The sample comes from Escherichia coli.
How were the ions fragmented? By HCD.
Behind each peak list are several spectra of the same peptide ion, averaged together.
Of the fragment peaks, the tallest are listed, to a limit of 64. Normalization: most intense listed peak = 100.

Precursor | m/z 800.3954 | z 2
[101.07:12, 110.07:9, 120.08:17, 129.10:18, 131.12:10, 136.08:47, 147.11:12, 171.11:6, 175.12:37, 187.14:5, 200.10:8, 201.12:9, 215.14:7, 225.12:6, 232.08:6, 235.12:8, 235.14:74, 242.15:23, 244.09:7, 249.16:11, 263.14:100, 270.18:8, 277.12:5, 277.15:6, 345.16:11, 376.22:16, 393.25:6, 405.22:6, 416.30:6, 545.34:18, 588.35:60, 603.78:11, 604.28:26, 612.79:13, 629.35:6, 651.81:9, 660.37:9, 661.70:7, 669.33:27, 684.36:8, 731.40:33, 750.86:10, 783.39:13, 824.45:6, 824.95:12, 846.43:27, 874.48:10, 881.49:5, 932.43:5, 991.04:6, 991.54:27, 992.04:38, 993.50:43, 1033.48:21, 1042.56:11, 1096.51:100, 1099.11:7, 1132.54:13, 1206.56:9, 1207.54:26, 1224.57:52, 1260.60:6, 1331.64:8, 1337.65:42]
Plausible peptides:
  VYLQCFDADELKR, 99%
PTMs: none; Molecular formula: C71H110N18O22S; Calculated monoisotopic mass: 1598.7763 Da; Bonds covered: 10 of 12; From protein: Glycerophosphodiester phosphodiesterase, periplasmic (glpQ, P09394)
Labelled peaks: [(175.12, "y1"), (545.34, "y4"), (660.37, "y5"), (731.40, "y6"), (846.43, "y7"), (993.50, "y8"), (1096.51, "y9"), (1224.57, "y10"), (612.79, "y10++"), (1337.65, "y11"), (669.33, "y11++"), (750.86, "y12++"), (263.14, "b2"), (376.22, "b3"), (1206.56, "y10-H2O"), (1207.54, "y10-NH3"), (603.78, "y10-H2O++"), (604.28, "y10-NH3++"), (235.14, "a2"), (232.08, "int(QC)"), (242.15, "int(LQ)"), (249.16, "int(YL-CO)"), (277.15, "int(YL)"), (345.16, "int(LQC)"), (405.22, "int(YLQ)"), (101.07, "Imm-Q"), (120.08, "Imm-F"), (136.08, "Imm-Y")]